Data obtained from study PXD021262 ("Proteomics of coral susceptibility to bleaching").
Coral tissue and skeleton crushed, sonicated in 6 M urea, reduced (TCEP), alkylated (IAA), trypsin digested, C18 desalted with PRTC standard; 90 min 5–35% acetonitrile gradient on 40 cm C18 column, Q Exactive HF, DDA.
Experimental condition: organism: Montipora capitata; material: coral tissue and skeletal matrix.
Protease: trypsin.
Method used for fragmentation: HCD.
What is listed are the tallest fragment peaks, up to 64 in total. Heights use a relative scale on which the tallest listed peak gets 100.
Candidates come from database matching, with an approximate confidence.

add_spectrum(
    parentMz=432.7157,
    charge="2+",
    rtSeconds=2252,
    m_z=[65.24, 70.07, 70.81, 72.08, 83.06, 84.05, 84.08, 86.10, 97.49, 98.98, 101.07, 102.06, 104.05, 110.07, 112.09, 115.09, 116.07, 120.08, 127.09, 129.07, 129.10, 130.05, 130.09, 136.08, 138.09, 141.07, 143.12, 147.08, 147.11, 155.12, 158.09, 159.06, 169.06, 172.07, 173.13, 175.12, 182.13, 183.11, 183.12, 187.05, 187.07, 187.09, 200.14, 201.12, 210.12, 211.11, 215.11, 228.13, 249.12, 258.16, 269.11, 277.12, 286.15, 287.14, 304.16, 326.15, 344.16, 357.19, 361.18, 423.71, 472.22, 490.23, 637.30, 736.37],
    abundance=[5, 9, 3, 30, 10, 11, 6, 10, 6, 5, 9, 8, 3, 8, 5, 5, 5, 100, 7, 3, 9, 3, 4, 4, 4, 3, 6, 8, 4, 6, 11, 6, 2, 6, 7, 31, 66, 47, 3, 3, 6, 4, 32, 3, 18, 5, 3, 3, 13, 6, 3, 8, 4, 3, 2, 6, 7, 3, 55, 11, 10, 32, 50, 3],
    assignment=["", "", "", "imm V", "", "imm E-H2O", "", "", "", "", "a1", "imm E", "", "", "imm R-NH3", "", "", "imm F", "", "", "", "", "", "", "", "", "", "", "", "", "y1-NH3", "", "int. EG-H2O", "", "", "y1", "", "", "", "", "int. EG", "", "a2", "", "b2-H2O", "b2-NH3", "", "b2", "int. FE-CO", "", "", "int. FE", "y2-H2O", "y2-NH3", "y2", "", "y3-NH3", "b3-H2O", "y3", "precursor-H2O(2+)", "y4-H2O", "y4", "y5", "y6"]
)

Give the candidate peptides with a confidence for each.
QVFEGER (prob. 99%)

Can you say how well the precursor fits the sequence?
The calculated value is m/z 432.7141, and the resulting error is +3.6 ppm.

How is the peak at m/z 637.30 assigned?
The ion y5 gives the peak at m/z 637.30; it corresponds to the last 5 residues (FEGER), charge 1+.